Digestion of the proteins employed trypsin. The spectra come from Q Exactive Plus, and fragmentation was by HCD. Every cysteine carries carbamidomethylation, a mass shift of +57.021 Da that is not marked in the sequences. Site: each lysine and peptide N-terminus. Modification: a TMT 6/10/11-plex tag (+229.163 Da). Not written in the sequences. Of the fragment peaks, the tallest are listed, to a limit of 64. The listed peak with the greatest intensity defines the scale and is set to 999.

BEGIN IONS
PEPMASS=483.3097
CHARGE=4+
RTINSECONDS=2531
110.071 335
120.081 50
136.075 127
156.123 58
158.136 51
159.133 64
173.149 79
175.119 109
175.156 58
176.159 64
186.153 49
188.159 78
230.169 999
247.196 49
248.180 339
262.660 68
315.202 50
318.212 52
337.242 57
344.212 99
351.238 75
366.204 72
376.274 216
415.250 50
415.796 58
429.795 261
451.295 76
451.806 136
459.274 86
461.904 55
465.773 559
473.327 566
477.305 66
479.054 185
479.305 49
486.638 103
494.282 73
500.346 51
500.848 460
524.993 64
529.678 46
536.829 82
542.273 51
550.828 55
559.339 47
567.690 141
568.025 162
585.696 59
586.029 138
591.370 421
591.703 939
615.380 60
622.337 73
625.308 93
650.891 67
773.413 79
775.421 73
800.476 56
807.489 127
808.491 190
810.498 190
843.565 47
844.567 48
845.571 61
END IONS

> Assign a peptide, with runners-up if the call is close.
NKNDGLKPK
Chance of being right: 0.99
Lower-ranked matches: nothing close

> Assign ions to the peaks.
230.169 -> cleaved tag, 473.327 -> y2, 465.773 -> b4^2, 500.848 -> y5^2, 376.274 -> y1, 479.054 -> precursor-NH3^4, 486.638 -> b7^3, 344.212 -> b1, 351.238 -> b2^2, 494.282 -> b5^2, 615.380 -> y7^2, 415.796 -> y3^2, 550.828 -> b6^2, 479.305 -> precursor-NH3^4+i, 529.678 -> y8^3

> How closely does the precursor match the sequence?
The mass error is -4.4 ppm, as the calculated m/z is 483.3118.